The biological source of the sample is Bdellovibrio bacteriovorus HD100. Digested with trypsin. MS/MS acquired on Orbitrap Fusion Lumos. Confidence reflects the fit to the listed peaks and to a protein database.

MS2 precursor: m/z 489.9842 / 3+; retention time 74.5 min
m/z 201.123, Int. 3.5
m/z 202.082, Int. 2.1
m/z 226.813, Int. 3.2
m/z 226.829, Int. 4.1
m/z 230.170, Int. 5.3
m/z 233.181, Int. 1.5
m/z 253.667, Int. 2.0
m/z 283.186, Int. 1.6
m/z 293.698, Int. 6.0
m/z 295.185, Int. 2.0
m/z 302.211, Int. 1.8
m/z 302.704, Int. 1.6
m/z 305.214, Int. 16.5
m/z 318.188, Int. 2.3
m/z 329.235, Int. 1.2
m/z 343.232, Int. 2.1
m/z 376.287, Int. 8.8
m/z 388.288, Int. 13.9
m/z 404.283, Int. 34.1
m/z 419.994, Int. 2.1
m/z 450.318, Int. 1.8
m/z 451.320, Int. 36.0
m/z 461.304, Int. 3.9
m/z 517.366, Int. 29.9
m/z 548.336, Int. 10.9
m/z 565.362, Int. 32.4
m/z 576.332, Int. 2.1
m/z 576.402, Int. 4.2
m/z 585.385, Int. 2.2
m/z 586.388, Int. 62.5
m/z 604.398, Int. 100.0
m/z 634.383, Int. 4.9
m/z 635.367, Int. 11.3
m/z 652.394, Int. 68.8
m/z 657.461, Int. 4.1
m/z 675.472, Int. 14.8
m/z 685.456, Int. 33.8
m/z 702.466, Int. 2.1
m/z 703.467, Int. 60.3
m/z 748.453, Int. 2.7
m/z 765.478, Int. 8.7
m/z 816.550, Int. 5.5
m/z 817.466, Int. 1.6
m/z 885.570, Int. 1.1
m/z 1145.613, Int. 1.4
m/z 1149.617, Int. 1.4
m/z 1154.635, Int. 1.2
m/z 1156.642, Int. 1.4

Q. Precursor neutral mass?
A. A neutral mass of 1466.931 Da follows from (m/z − 1.00728) × 3.

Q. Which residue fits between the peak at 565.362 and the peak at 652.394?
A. The residue mass of serine (S) is 87.032, which matches the gap of 87.032.

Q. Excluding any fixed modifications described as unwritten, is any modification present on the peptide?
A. Modified: yes (a TMTpro tag on the N-terminus and a TMTpro tag on K8).

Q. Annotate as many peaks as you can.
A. 201.12 [int. LS] | 202.08 [int. SN] | 283.19 [y2^2] | 305.21 [intact tag] | 318.19 [y3-NH3^2] | 376.29 [a1] | 404.28 [b1] | 451.32 [y1] | 517.37 [b2] | 548.34 [y2-NH3] | 565.36 [y2] | 576.40 [a3] | 586.39 [b3-H2O] | 604.40 [b3] | 634.38 [y3-H2O] | 635.37 [y3-NH3] | 652.39 [y3] | 675.47 [a4] | 685.46 [b4-H2O] | 703.47 [b4] | 748.45 [y4-NH3] | 765.48 [y4] | 816.55 [b5] | 885.57 [b6-H2O]

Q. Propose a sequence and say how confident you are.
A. [TMTpro]-VLSVISNK[TMTpro]
Confidence in the match: confident
Also possible: none

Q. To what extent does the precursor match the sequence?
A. That is an error of -0.7 ppm, since the calculated m/z is 489.9845.